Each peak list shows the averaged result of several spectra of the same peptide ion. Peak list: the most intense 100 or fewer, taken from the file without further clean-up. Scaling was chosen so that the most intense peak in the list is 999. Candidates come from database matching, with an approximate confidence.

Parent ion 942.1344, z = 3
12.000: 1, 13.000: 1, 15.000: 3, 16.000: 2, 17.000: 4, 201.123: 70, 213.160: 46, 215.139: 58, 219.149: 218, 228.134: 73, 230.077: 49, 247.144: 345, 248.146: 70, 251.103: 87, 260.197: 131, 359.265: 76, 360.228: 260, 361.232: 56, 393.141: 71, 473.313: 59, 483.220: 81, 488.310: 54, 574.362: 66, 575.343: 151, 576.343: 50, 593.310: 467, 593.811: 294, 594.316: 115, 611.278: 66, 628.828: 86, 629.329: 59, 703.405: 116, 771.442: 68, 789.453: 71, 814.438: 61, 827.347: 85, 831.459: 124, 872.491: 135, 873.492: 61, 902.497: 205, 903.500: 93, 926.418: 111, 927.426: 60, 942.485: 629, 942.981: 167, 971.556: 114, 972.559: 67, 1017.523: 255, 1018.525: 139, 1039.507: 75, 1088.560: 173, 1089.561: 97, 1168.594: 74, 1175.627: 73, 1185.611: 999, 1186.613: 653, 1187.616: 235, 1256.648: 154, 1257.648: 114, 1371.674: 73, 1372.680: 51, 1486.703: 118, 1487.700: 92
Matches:
* FVLLTSGATVADYN(deam)DAPADAQQSEVLK	very high
Mods: deamidation on N14
Molecular formula: C124H194N30O45
Calculated monoisotopic mass: 2823.3814 Da
Explained intensity: 84%
Backbone bonds with an ion: 19 of 26
Matched peaks:
201.123 int(TV)
213.160 int(VL)
215.139 int(LT)
219.149 a2
247.144 b2
248.146 b2 13C
260.197 y2
359.265 y3
360.228 b3
361.232 b3 13C
473.313 b4
483.220 int(PADAQ)
488.310 y4
574.362 b5
575.343 y5
576.343 y5 13C
593.310 y11 2+
593.811 y11 2+ 13C
594.316 y11 2+ 13C2
611.278 int(PADAQQ)
628.828 y12 2+
629.329 y12 2+ 13C
703.405 y6
771.442 b8-H2O
789.453 b8
814.438 y7-NH3
831.459 y7
872.491 b9-H2O
873.492 b9-H2O 13C
902.497 y8
903.500 y8 13C
971.556 b10-H2O
972.559 b10-H2O 13C
1017.523 y9
1018.525 y9 13C
1088.560 y10
1089.561 y10 13C
1168.594 y11-NH3
1175.627 b12
1185.611 y11
1186.613 y11 13C
1187.616 y11 13C2
1256.648 y12
1257.648 y12 13C
1371.674 y13
1372.680 y13 13C
1486.703 y14
1487.700 y14 13C

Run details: Sample: Escherichia coli. Precursors were fragmented using HCD.